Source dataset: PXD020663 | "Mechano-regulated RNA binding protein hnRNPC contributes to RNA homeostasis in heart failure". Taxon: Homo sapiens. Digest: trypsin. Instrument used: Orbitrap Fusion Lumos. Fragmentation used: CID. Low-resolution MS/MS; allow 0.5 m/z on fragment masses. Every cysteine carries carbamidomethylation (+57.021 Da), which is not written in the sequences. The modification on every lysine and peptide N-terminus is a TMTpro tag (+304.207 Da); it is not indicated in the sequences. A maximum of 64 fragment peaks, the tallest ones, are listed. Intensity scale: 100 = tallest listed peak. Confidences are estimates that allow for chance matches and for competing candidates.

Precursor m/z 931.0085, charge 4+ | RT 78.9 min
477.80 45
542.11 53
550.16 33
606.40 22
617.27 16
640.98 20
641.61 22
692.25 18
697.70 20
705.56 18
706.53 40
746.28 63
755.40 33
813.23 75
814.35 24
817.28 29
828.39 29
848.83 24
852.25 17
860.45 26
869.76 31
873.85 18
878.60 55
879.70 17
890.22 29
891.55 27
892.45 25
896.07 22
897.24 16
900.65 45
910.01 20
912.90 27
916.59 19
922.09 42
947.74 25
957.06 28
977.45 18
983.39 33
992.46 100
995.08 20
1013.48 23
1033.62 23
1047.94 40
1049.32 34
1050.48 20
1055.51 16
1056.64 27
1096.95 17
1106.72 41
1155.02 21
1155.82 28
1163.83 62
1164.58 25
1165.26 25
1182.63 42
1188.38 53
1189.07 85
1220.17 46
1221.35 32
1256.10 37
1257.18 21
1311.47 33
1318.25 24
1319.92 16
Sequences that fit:
- ALQEAHQQALDDLQVEEDKVNSLSK (98%)
Modified residues: only the fixed ones; Explained intensity: 33%; Cleavages seen: 12 of 24; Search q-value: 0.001; Protein: Myosin-6 (MYH6, P13533); Location: 1000-1024; Protein's organism: Homo sapiens; Precursor neutral mass: 3720.005 Da; Stretches of unproven order: A1-Q3, L10-D11, Q14-V15, E17-K25
Annotated peaks: b6(2+) at 477.80, b7(2+) at 542.11, b3 at 617.27, b9(2+) at 641.61, b4 at 746.28, b11(2+) at 755.40, b12(2+) at 813.23, b5 at 817.28, b13-18(2+) at 860.45, b13(2+) at 869.76, b15(2+) at 983.39, y12(2+) at 992.46, b16(2+) at 1047.94, y13(2+) at 1049.32, y14(2+) at 1106.72, y17(2+) at 1256.10